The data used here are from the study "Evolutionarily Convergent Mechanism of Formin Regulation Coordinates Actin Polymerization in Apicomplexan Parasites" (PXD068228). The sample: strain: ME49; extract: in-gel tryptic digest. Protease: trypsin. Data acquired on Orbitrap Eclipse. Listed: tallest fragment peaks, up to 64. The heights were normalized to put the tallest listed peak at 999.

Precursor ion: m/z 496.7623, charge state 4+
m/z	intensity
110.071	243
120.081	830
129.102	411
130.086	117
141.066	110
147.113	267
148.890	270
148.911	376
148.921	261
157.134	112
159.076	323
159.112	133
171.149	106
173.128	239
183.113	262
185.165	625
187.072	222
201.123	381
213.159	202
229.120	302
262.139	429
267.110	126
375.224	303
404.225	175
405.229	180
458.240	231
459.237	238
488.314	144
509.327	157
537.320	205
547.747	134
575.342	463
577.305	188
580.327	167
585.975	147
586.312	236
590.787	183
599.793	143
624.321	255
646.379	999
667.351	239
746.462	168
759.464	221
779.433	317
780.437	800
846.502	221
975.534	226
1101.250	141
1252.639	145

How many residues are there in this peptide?
A total of 18 residues.

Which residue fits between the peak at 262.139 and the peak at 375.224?
They sit 113.085 apart, and that matches leucine or isoleucine (L/I) (residue mass 113.084).

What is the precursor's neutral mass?
1983.020 Da, found by subtracting 1.00728 from the m/z and multiplying the difference by 4.

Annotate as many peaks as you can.
- H immonium, 110.071
- y_1-18, 129.102
- y_1-17, 130.086
- y_1, 147.113
- a_2, 201.123
- b_2, 229.120
- y_2, 262.139
- y_3, 375.224
- y_4, 488.314
- y_5, 575.342
- y_16^3+, 585.975
- y_16^3+ isotope, 586.312
- y_17^3+, 624.321
- y_6, 646.379
- y_7, 759.464
- y_8, 846.502
- y_9, 975.534

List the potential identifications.
LDADEHLSKESIASLLDK, very strong